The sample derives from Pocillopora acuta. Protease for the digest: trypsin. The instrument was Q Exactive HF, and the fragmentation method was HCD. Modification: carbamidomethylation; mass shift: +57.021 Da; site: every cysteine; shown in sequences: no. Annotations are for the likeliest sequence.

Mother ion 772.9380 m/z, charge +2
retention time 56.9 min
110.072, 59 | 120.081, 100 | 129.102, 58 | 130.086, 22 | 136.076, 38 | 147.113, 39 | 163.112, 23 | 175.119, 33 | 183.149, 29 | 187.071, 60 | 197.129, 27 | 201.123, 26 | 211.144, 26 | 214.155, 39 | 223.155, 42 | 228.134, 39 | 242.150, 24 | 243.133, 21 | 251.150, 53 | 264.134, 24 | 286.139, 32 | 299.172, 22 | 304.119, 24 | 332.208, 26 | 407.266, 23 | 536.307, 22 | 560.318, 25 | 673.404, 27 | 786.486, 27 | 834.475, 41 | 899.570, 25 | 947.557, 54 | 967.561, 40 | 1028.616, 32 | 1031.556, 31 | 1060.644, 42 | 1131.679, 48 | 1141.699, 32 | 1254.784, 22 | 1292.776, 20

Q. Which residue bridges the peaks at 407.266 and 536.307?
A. The gap equals 129.041 and corresponds to glutamate (E), which has a residue mass of 129.043.

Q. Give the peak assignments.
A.
147.113 → y1 +K
407.266 → y3 +FL
536.307 → y4 +E
834.475 → y7 +NAI
947.557 → y8 +L
1060.644 → y9 +L
1131.679 → y10 +A
187.071 → b2 +GE
286.139 → b3 +V
129.102 → y1-H2O
130.086 → y1-NH3
299.172 → int. VQA
120.081 → Imm-F

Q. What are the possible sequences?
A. GEVQALLNAIEFLK
ID confidence: almost certain, 99%